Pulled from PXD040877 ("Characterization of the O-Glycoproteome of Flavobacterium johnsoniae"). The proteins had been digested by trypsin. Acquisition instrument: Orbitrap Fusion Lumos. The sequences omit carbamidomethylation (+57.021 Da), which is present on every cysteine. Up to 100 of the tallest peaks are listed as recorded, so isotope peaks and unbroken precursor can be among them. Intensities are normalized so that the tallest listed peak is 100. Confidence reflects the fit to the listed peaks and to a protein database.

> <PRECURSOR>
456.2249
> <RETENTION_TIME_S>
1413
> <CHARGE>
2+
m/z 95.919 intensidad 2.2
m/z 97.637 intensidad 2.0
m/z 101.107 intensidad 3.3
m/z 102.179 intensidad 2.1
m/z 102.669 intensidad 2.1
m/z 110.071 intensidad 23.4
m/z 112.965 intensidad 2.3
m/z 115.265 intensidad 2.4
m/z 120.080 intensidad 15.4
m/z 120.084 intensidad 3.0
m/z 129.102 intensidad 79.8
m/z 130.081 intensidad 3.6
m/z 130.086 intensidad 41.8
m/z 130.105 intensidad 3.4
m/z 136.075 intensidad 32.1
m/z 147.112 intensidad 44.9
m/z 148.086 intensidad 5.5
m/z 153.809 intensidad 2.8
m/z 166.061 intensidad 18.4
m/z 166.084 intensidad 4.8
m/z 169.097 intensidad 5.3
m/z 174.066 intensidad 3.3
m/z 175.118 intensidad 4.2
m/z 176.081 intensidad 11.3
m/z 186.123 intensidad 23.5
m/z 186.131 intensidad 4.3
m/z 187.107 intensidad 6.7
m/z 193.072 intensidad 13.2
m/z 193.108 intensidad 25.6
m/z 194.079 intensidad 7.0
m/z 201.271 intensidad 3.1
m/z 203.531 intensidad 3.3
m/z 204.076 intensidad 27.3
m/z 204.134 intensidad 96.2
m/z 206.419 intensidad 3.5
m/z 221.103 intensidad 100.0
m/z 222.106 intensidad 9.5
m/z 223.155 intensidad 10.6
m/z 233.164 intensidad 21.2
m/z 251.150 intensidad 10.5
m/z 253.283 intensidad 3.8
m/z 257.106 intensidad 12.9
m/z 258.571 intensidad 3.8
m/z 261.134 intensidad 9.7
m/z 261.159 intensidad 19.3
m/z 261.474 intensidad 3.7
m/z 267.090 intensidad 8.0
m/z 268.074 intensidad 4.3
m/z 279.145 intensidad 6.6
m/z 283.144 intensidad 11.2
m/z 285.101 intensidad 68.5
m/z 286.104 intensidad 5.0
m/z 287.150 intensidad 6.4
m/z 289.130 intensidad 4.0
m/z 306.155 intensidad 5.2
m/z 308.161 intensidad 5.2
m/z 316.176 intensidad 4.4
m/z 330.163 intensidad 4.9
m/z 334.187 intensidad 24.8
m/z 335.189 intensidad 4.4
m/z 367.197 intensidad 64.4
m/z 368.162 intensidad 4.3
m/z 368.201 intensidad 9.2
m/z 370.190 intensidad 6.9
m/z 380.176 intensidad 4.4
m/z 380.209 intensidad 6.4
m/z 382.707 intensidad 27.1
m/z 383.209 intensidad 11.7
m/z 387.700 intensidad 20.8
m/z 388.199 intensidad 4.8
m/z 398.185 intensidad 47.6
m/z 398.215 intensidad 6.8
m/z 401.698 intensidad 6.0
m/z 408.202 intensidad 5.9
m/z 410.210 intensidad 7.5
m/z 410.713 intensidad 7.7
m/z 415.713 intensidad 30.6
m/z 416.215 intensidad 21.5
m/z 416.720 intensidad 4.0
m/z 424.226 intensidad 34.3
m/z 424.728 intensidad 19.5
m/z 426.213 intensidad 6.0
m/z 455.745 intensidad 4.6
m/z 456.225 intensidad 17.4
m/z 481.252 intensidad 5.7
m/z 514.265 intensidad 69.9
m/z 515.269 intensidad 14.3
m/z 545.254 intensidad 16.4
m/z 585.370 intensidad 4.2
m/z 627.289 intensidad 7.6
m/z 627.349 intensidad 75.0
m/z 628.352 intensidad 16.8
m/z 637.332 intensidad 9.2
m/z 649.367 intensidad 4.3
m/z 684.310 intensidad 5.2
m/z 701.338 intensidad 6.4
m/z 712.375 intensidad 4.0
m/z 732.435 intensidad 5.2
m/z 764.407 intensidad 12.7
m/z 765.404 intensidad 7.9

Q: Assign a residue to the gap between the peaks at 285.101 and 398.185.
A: Observed 113.084, residue mass 113.084, matched to leucine or isoleucine (L/I).

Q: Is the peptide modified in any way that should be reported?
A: Yes. What should be reported: oxidation on M1.

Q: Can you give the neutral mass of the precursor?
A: By the relation M = (m/z − 1.00728) × 2, M is 910.435 Da.

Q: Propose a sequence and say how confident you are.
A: M[+15.9949]HIFYGK
ID confidence: almost certain
Competing matches: nothing close

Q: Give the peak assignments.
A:
- 221.10: b(2)-CH4SO
- 204.13: y(2)
- 129.10: y(1)-H2O
- 627.35: y(5)
- 514.27: y(4)
- 285.10: b(2)
- 367.20: y(3)
- 398.19: b(3)
- 147.11: y(1)
- 130.09: y(1)-NH3
- 424.23: parent-CH4SO 2+
- 136.08: Imm-Y
- 382.71: y(6) 2+
- 334.19: b(3)-CH4SO
- 186.12: y(2)-H2O
- 110.07: Imm-H
- 233.16: internal-IF-CO
- 424.73: parent-CH4SO 2+ isotope
- 261.16: internal-IF
- 456.23: parent 2+
- 628.35: y(5) isotope
- 545.25: b(4)
- 120.08: Imm-F
- 515.27: y(4) isotope
- 257.11: a(2)
- 764.41: y(6)
- 383.21: y(6) 2+ isotope
- 223.16: internal-HI-CO
- 251.15: internal-HI
- 222.11: b(2)-CH4SO isotope
- 368.20: y(3) isotope
- 267.09: b(2)-H2O
- 765.40: y(6) isotope
- 370.19: a(3)
- 398.22: internal-HIF
- 187.11: y(2)-NH3
- 701.34: b(6)-CH4SO
- 481.25: b(4)-CH4SO
- 286.10: b(2) isotope
- 335.19: b(3)-CH4SO isotope
- 380.18: b(3)-H2O
- 368.16: internal-FYG
- 130.11: y(1)-H2O isotope
- 101.11: Imm-K